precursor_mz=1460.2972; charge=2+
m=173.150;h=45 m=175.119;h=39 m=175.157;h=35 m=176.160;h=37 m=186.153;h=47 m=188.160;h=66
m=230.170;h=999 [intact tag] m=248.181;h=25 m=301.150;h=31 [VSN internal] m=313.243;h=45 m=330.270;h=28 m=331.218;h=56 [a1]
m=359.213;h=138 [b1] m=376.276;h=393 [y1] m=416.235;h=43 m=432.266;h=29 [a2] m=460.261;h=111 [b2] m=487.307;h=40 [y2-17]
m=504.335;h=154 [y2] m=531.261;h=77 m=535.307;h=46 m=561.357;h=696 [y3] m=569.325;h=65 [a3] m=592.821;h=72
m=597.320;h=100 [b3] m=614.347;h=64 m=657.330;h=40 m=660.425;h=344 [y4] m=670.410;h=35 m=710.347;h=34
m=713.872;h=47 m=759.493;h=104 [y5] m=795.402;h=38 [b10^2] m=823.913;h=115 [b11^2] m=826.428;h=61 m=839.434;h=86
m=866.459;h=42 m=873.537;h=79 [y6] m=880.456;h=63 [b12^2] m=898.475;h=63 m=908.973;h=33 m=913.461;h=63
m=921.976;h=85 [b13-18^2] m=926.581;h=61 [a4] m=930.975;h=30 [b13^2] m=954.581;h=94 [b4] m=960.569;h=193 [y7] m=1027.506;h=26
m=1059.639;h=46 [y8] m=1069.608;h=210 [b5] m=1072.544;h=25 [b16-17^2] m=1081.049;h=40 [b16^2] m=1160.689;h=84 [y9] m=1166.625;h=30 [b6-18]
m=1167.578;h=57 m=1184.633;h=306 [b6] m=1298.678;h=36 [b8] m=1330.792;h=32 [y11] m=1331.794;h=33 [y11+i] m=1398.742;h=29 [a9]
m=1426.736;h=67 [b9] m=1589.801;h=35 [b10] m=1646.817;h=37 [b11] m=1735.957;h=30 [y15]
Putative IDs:
1) (tmt)-ETHK(tmt)DDGGQYGITVSNVVGQK(tmt) (secure, 99%)
Modified residues: a TMT 6/10/11-plex tag on the N-terminus, a TMT 6/10/11-plex tag on K4 and a TMT 6/10/11-plex tag on K21
Calculated mass: 2918.5706 Da
Precursor error: +3.2 ppm
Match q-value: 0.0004
Order not fixed by the main ion series: none

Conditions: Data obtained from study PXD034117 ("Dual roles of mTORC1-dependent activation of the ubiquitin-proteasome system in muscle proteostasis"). Sample origin: Mus musculus. Conditions of this sample: material: skeletal muscle. Proteolysis was carried out with trypsin. MS instrument: Q Exactive HF.